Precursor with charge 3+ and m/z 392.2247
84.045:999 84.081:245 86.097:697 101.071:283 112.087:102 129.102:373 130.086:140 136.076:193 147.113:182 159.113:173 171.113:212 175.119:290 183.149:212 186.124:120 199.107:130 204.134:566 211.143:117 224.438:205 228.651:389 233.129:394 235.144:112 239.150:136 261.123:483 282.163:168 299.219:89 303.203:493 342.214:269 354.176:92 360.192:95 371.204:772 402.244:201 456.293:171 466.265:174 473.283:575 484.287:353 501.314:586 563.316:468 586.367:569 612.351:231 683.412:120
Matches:
1. VRDLQPYVGK | almost certain
Modified residues: none
Molecular formula: C53H87N15O15
Error: +1.4 ppm
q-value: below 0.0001
Protein's organism: Streptomyces peucetius
Observed mass: 1173.652 Da
Order taken from the database: V1-D3
Explained peaks: Imm-Q-NH3 (84.045), Imm-K-NH3 (84.081), Imm-L/I (86.097), Imm-Q (101.071), Imm-R-NH3 (112.087), y1-H2O (129.102), y1-NH3 (130.086), Imm-Y (136.076), y1 (147.113), y2-H2O (186.124), y2 (204.134), b2-NH3 (239.150), y5++ (282.163), y3 (303.203), b3-NH3 (354.176), int(PYV) (360.192), b3 (371.204), a4 (456.293), y4 (466.265), b4 (484.287), y5 (563.316), b5 (612.351)

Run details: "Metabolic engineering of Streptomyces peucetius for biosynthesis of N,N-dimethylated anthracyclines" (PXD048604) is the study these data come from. The analysed material came from Streptomyces peucetius subsp. caesius. The digestion used trypsin. Peptides were fragmented with HCD and the spectra were recorded on Q Exactive HF.